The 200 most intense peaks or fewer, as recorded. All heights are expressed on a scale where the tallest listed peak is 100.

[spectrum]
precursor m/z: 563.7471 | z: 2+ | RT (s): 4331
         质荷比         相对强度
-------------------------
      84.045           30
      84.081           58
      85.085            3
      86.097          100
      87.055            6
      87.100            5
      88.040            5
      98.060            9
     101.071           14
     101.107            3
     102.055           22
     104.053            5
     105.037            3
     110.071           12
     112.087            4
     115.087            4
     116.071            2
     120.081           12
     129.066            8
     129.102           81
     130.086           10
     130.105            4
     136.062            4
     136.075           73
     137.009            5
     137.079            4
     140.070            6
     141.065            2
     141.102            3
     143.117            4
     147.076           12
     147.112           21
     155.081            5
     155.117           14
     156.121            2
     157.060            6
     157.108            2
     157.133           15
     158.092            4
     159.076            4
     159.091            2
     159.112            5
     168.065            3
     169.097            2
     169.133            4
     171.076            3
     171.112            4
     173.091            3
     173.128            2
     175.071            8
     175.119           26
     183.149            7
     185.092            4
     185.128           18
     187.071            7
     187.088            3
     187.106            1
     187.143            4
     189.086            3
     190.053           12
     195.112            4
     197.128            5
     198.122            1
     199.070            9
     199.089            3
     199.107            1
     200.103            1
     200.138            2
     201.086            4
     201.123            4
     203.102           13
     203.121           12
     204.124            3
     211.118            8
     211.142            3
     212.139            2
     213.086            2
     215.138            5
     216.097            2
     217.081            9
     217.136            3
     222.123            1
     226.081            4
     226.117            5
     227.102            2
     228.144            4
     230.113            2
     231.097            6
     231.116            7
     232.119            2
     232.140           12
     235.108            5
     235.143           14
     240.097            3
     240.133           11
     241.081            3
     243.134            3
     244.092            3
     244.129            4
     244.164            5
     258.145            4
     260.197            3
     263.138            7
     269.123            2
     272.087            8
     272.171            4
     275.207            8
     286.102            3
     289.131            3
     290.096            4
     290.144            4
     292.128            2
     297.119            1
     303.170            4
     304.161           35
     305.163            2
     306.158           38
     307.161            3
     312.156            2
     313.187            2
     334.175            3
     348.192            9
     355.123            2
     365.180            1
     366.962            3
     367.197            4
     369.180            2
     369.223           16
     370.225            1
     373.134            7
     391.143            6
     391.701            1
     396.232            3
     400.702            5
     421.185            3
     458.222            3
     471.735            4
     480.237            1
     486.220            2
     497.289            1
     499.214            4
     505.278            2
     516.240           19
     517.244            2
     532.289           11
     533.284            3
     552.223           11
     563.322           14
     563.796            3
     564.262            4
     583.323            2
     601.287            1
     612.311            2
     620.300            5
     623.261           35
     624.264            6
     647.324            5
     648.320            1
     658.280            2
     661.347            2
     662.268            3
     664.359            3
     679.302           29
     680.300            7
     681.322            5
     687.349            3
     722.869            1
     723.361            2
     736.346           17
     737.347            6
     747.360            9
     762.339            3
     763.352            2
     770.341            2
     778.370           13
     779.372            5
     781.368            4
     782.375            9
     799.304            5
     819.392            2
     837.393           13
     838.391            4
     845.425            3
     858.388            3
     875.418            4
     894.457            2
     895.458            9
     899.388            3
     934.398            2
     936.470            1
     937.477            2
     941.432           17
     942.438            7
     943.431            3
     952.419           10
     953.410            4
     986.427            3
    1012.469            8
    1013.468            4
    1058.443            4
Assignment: SSDTLAMDMR - 99%
PTMs: none
Chemical formula: C43H75N13O18S2
Error: +0.2 ppm
Intensity explained: 24%
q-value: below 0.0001
Neutral mass: 1125.480 Da
Order not shown by the fragments: none
Marked peaks: 86.097 [Imm-L/I]; 87.100 [Imm-L/I iso1]; 88.040 [Imm-D]; 104.053 [Imm-M]; 112.087 [Imm-R-NH3]; 147.076 [a2]; 157.060 [b2-H2O]; 157.108 [y1-H2O]; 158.092 [y1-NH3]; 175.071 [b2]; 175.119 [y1]; 272.087 [b3-H2O]; 289.131 [y2-NH3]; 290.096 [b3]; 306.158 [y2]; 307.161 [y2 iso1]; 373.134 [b4-H2O]; 391.143 [b4]; 421.185 [y3]; 486.220 [b5-H2O]; 552.223 [y4]; 623.261 [y5]; 624.264 [y5 iso1]; 736.346 [y6]; 737.347 [y6 iso1]; 837.393 [y7]; 838.391 [y7 iso1]; 952.419 [y8]
Apparently also in the isolation window: IAYVYPDER [z=2] - 185.128 [b2]; 304.161 [y2]; 348.192 [b3]; 516.240 [y4]; 679.302 [y5]; 778.370 [y6]; 941.432 [y7]; 1012.469 [y8]

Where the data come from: Organisms in this study: Macaca mulatta and Rattus norvegicus. Conditions of this sample: material: dorsolateral prefrontal cortex; time: 25.3 years of age; age group: aged; extract: heat-stable fraction, total lysate (unenriched). Cleaved with trypsin. Tandem mass spectra were obtained on Q Exactive.